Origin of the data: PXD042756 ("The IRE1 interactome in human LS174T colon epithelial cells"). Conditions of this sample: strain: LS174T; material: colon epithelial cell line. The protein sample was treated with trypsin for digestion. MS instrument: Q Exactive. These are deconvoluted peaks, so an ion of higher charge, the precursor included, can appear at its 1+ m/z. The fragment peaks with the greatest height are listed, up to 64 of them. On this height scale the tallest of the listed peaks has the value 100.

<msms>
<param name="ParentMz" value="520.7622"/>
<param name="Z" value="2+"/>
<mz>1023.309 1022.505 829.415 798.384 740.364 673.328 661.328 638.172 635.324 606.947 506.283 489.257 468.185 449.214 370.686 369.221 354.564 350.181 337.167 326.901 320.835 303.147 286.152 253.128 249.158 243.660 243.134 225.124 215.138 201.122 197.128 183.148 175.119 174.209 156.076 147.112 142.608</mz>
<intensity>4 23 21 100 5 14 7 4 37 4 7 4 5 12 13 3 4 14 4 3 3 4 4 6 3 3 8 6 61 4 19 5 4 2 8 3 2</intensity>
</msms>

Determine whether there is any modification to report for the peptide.
Nope.

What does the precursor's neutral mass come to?
That works out to 1039.510 Da: (m/z − 1.00728) × 2.

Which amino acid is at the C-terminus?
Histidine (H)

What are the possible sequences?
{"ELYERPPH": "99%"}

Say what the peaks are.
156.076 -> y1; 215.138 -> a2; 225.124 -> b2-18; 243.134 -> b2; 253.128 -> y2; 286.152 -> internal-ER; 337.167 -> b5-18(2+); 350.181 -> y3; 449.214 -> internal-YER; 489.257 -> y4-17; 506.283 -> y4; 635.324 -> y5; 673.328 -> b5-18; 798.384 -> y6

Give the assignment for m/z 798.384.
m/z 798.384 is assigned as y6, that is, the last 6 residues (YERPPH), charge 1+.

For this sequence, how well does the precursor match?
Calculation gives m/z 520.7616, hence an error of +1.1 ppm.